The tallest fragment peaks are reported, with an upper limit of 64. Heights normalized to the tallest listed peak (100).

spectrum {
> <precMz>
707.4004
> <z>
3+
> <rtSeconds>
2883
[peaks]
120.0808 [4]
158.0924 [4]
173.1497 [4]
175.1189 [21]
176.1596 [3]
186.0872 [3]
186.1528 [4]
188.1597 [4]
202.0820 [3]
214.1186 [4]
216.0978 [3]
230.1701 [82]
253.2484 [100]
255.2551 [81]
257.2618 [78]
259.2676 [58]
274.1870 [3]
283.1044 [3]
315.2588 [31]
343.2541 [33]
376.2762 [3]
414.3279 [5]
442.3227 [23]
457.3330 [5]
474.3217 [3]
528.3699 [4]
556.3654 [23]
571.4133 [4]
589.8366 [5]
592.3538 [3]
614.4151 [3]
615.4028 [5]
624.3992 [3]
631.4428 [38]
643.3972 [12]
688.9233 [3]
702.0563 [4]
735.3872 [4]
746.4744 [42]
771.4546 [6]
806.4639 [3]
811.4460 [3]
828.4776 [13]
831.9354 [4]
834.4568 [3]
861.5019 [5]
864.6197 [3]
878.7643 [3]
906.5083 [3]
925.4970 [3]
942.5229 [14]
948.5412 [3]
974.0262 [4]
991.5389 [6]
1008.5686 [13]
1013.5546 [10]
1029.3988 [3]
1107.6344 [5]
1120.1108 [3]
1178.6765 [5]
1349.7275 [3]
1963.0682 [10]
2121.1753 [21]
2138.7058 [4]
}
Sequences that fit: {"[TMT6plex]-IVNSQGNAVFDDK[TMT6plex]VR": "99%"}
Modifications: a TMT 6/10/11-plex tag on the N-terminus and a TMT 6/10/11-plex tag on K13
Monoisotopic mass: 2119.1791 Da
Share of listed intensity explained: 49%
Backbone bonds with an ion: 14 of 14
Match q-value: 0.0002
Protein: Cupin type-1 domain-containing protein (KIW84_061704, A0A9D4W4Y0)
Location: 478-492
Precursor neutral mass: 2119.179 Da
Order not shown by the fragments: none
What each peak is:
| m/z | ion |
|---|---|
| 175.1189 | y1 |
| 274.1870 | y2 |
| 631.4428 | y3 |
| 746.4744 | y4 |
| 861.5019 | y5 |
| 1008.5686 | y6 |
| 1107.6344 | y7 |
| 1178.6765 | y8 |
| 589.8366 | y8 2+ |
| 1349.7275 | y10 |
| 343.2541 | b1 |
| 442.3227 | b2 |
| 556.3654 | b3 |
| 643.3972 | b4 |
| 771.4546 | b5 |
| 828.4776 | b6 |
| 942.5229 | b7 |
| 1013.5546 | b8 |
| 158.0924 | y1-NH3 |
| 614.4151 | y3-NH3 |
| 991.5389 | y6-NH3 |
| 811.4460 | b6-NH3 |
| 925.4970 | b7-NH3 |
| 315.2588 | a1 |
| 414.3279 | a2 |
| 528.3699 | a3 |
| 615.4028 | a4 |
| 735.3872 | int FDDK[TMT6plex] |
| 120.0808 | imm F |
| 230.1701 | whole tag |

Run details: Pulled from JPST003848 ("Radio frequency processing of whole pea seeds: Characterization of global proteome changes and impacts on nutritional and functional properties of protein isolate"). Taxonomy: Lathyrus oleraceus subsp. oleraceus. Enzyme used for proteolysis: trypsin. Mass spectrometer: Q Exactive.